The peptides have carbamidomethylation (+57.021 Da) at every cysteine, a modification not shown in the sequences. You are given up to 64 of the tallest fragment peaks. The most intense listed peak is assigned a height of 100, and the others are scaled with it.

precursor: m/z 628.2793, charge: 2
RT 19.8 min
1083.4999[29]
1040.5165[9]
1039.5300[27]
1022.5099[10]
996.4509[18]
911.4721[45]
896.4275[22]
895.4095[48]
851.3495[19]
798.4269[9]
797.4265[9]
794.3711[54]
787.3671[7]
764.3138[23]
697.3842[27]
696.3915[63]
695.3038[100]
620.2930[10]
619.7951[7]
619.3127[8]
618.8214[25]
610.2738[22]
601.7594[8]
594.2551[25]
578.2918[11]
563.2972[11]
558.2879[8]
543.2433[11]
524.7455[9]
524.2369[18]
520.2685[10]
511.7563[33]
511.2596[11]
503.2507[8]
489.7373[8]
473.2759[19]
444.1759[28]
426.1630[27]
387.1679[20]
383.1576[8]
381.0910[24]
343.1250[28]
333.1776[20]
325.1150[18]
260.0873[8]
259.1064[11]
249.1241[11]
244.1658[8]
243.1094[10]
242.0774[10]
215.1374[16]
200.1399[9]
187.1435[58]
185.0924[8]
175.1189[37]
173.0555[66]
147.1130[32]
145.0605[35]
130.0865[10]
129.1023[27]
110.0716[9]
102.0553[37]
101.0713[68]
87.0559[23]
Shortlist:
- [Carbamyl]-ESTTVTCTGEK: 0.99
Mods: carbamylation on the N-terminus
Chemical formula: C48H82N14O23S
Matched intensity: 40%
Taxon: Homo sapiens
Measured neutral mass: 1254.544 Da
Order not fixed by the main ion series: C7-T8, G9-E10
Peak assignments: y6 (695.3038), b1 (173.0555), y7 (794.3711), y8 (895.4095), immonium E (102.0553), a1 (145.0605), y1 (147.1130), y10 (1083.4999), b4-H2O (444.1759), b3-H2O (343.1250), y1-H2O (129.1023), y5 (594.2551), y3 (333.1776), b5-H2O (543.2433), b2-H2O (242.0774), y1-NH3 (130.0865), y9-H2O 2+ (489.7373), b2 (260.0873)

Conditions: In terms of species, the sample is from Homo sapiens. Recorded for this sample: strain: U2OS; treatment: untreated; time: 0 h; extract: His10-SUMO-2 conjugate purification (denaturing). Proteolysis: trypsin. Ions fragmented via HCD.